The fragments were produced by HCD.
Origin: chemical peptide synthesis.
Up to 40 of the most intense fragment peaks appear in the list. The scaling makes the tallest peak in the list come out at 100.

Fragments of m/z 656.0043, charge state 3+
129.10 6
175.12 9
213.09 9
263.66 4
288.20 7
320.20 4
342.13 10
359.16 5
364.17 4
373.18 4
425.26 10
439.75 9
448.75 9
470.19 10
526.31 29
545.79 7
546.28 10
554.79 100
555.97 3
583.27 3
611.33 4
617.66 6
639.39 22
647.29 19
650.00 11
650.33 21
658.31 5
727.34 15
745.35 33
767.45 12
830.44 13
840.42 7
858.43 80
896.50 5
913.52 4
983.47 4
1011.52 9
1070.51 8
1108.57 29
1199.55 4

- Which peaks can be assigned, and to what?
  175.12,y1
213.09,internal PD
263.66,y4 2+
288.20,y2
320.20,y5 2+
342.13,internal PDE
364.17,b7-H2O 2+
373.18,b7 2+
425.26,y3
439.75,y7-H2O 2+
448.75,y7 2+
470.19,internal PDEQ
526.31,y4
545.79,y9-H2O 2+
546.28,y9-NH3 2+
554.79,y9 2+
583.27,internal PDEQL
611.33,y10 2+
617.66,y16 3+
639.39,y5
650.00,p-H2O 3+
650.33,p-NH3 3+
658.31,b6
727.34,b7-H2O
745.35,b7
767.45,y6
830.44,a8
840.42,b8-H2O
858.43,b8
896.50,y7
1011.52,y8
1070.51,b10
1108.57,y9
1199.55,b11

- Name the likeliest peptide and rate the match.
  DADRSLSIPDEQLTHLR
Confidence in the match: 0.99